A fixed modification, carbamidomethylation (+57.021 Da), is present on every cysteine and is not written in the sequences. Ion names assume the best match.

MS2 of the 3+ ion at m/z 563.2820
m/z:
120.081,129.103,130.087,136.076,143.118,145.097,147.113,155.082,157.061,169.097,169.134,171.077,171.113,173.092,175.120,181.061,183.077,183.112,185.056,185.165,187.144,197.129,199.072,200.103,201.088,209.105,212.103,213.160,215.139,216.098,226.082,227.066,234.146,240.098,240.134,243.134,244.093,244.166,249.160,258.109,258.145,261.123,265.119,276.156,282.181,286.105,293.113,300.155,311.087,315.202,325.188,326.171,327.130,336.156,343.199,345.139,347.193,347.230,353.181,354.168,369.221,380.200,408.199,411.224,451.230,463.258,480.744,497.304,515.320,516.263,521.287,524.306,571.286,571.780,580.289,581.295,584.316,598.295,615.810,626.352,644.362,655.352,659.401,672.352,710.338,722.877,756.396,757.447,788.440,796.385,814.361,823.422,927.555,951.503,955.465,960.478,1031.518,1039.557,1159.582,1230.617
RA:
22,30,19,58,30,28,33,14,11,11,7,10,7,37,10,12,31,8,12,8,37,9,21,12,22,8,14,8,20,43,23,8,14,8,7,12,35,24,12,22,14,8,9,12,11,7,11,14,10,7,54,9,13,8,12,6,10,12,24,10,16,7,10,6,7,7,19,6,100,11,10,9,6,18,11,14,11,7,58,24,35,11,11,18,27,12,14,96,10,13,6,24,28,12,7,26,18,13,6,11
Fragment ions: y1 +K 147.113 | y2 +E 276.156 | y3 +A 347.193 | y5 +SF 581.295 | y6 +E 710.338 | y7 +I 823.422 | y8 +H 960.478 | y8^2 480.744 | y9 +A 1031.518 | y9^2 516.263 | y10 +Q 1159.582 | y10^2 580.289 | y11 +A 1230.617 | y11^2 615.810 | y12^2 +I 672.352 | y13^2 +T 722.877 | b2 +NE 244.093 | b3 +T 345.139 | y1-H2O 129.103 | y1-NH3 130.087 | y2-H2O 258.145 | y10-H2O^2 571.286 | y10-NH3^2 571.780 | b2-H2O 226.082 | b2-NH3 227.066 | b3-H2O 327.130 | a2 216.098 | int AQAH 408.199 | int AHIE 451.230 | Imm-F 120.081
Proposed sequence: NETIAQAHIESFAEK [confident, 99%]
Modifications: none; Formula: C73H114N20O26; Calculated monoisotopic mass: 1686.8213 Da; Mass error: +1.7 ppm; Intensity explained: 32%; Bonds covered: 12 of 14; Stretches of unproven order: N1-E2, S11-F12

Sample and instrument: The protein sample was treated with trypsin for digestion. Method used for fragmentation: HCD.